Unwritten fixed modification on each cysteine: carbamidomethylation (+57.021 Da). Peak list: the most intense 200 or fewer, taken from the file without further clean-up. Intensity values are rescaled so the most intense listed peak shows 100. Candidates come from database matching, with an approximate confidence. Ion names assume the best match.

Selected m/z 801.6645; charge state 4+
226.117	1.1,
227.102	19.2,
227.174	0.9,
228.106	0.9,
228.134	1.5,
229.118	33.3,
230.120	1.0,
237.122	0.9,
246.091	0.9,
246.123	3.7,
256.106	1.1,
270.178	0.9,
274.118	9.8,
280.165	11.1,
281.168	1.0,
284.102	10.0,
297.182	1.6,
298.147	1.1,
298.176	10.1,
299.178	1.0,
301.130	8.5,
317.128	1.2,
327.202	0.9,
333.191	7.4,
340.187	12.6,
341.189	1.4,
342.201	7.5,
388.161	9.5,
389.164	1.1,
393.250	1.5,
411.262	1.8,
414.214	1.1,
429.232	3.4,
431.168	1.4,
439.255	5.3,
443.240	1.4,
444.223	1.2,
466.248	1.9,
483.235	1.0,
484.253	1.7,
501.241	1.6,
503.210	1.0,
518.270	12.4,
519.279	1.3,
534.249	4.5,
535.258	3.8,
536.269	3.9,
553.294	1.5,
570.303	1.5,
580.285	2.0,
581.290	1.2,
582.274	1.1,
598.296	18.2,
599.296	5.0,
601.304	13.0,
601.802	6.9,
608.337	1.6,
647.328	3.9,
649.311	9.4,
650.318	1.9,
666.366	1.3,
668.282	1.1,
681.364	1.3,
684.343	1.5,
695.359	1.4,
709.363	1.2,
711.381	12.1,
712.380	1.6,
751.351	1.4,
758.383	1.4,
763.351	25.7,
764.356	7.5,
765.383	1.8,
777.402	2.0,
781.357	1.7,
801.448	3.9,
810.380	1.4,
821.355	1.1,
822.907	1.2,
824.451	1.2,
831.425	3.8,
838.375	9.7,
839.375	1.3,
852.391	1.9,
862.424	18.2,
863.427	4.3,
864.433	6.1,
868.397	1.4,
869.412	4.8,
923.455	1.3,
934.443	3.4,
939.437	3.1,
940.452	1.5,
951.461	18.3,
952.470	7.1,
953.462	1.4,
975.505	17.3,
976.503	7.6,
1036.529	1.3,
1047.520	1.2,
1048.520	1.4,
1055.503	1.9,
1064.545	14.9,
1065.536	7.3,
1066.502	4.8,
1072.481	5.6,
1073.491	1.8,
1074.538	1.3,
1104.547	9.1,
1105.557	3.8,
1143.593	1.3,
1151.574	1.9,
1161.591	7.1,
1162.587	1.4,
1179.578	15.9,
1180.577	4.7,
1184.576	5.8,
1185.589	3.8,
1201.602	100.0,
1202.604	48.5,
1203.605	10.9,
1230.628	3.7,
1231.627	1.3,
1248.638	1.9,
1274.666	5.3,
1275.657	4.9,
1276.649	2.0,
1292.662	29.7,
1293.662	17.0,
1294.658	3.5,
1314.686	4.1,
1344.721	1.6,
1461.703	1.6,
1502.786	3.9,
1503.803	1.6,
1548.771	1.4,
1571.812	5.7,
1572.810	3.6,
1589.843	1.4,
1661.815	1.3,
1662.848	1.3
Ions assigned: 333.191: y2, 518.270: y4, 649.311: y5, 763.351: y6, 862.424: y7, 975.505: y8, 1104.547: y9, 1201.602: y10, 601.304: y10++, 1314.686: y11, 229.118: b2, 342.201: b3, 429.232: b4, 1179.578: b11, 1292.662: b12, 695.359: b13++, 1502.786: b14, 443.240: y3-H2O, 444.223: y3-NH3, 501.241: y4-NH3, 1184.576: y10-NH3, 1571.812: b15-H2O, 1151.574: a11, 227.102: internal PE, 227.174: internal IL, 228.134: internal NI, 246.091: internal NM, 246.123: internal SW-CO, 256.106: internal SW-H2O, 274.118: internal SW, 280.165: internal PLS-H2O, 298.176: internal PLS, 301.130: internal WN, 317.128: internal MGQ, 327.202: internal LVN, 340.187: internal IPE, 388.161: internal SWN, 411.262: internal LPLS, 414.214: internal WNI, 431.168: internal NMGQ, 439.255: internal PELV, 484.253: internal PLSW, 553.294: internal PELVN, 598.296: internal PLSWN, 711.381: internal PLSWNI, 228.106: internal PE M+1, 230.120: b2 M+1, 281.168: internal PLS-H2O M+1, 299.178: internal PLS M+1, 341.189: internal IPE M+1, 389.164: internal SWN M+1, 599.296: internal PLSWN M+1, 601.802: y10++ M+1, 650.318: y5 M+1, 712.380: internal PLSWNI M+1, 764.356: y6 M+1, 863.427: y7 M+1, 976.503: y8 M+1, 1105.557: y9 M+1, 1180.577: b11 M+1, 1185.589: y10-NH3 M+1, 1202.604: y10 M+1, 1203.605: y10 M+2, 1293.662: b12 M+1, 1294.658: b12 M+2, 1572.810: b15-H2O M+1
Possible identities:
1. DILSSNNQHGILPLSWNIPELVNMGQWK, probability 99%
Chemical formula: C144H223N39O42S
Explained intensity: 74%
Backbone bonds with an ion: 16 of 27
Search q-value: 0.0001
Order not fixed by the main ion series: D1-I2, S5-I11, S15-N17, G25-Q26, W27-K28

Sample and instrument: The digesting enzyme was trypsin. Data acquired on Q Exactive Plus.